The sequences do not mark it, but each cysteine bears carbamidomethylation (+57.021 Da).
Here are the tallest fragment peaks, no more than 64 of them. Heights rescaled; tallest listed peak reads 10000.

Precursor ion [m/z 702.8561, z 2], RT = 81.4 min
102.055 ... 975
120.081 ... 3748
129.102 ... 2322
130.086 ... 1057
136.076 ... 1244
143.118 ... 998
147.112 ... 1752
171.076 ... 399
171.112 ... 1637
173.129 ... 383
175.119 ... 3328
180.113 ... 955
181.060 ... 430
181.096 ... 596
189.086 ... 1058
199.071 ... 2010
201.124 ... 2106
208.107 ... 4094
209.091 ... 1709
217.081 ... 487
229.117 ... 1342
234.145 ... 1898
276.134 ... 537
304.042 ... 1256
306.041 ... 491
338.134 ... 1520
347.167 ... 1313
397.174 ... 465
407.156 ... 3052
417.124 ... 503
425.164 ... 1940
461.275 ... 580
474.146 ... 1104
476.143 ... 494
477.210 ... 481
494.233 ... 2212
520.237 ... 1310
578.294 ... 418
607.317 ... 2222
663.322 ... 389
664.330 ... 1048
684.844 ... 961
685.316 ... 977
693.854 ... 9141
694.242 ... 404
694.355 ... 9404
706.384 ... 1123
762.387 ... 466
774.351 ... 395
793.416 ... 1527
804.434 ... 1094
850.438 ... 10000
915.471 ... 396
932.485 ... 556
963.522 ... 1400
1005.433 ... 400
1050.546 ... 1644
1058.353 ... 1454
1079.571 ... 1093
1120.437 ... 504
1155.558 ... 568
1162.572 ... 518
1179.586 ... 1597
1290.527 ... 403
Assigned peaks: y(1) at 175.119, y(3) at 347.167, y(4) at 494.233, y(5) at 607.317, y(6) at 706.384, y(7) at 793.416, y(8) at 850.438, y(9) at 963.522, y(10) at 1050.546, y(11) at 1179.586, y(4)-NH3 at 477.210, y(11)-NH3 at 1162.572, b(2)-H2O at 208.107, b(2)-NH3 at 209.091, b(3)-NH3 at 338.134, b(4)-NH3 at 425.164, parent-H2O(2+) at 693.854, internal LG-CO at 143.118, internal LG at 171.112, internal SL-CO at 173.129, internal ES-CO at 189.086, internal ES-H2O at 199.071, internal SL at 201.124, internal ES at 217.081, Imm-E at 102.055, Imm-F at 120.081, parent-H2O(2+)+i at 694.355
Sequence: QPESLGSVIFGDR [very high, 99%]
Modifications: none
Error: -4.9 ppm
Explained intensity: 67%
Bond coverage: 10 of 12
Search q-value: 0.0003
Neutral mass: 1403.698 Da
Order not fixed by the main ion series: Q1-P2, G11-D12

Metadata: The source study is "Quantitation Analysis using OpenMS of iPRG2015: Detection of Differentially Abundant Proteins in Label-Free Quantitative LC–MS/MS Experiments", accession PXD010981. Organism(s): Saccharomyces cerevisiae. Protein digestion was performed with trypsin. The measurements used Q Exactive as the mass spectrometer and HCD for fragmentation.